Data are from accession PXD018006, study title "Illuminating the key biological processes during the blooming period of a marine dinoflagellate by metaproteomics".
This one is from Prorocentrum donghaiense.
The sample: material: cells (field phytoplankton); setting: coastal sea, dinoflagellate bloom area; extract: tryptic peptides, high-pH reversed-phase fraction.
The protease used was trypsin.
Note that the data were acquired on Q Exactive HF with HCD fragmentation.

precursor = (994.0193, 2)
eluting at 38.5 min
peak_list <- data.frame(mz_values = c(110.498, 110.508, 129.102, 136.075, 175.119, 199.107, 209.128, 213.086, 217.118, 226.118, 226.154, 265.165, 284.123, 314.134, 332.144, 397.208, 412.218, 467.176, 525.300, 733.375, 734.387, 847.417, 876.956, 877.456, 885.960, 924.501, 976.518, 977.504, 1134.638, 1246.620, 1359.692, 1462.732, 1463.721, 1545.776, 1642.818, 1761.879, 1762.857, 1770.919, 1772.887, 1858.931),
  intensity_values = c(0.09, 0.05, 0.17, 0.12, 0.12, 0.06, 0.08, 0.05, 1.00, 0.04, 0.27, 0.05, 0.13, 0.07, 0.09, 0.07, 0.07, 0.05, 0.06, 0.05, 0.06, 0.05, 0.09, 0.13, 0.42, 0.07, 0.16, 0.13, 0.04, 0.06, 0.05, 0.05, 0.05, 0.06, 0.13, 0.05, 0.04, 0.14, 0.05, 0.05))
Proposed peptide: KPGELGWRPIGLYSTDPT
Estimated confidence: 90%
Error: +1.5 ppm | Share of listed intensity explained: 70% | Cleavages seen: 8 of 17
Marked peaks: 217.118 [y2], 332.144 [y3], 1462.732 [y13], 1761.879 [y16], 1858.931 [y17], 226.154 [b2], 412.218 [b4], 525.300 [b5], 924.501 [b8], 1134.638 [b10], 1770.919 [b16], 885.960 [b16^2], 199.107 [y2-18], 314.134 [y3-18], 209.128 [b2-17], 265.165 [b3-18], 876.956 [b16-18^2], 213.086 [internal-DP], 284.123 [internal-PGE], 397.208 [internal-PGEL], 467.176 [internal-YSTD], 136.075 [immonium Y], 877.456 [b16-18^2 M+1]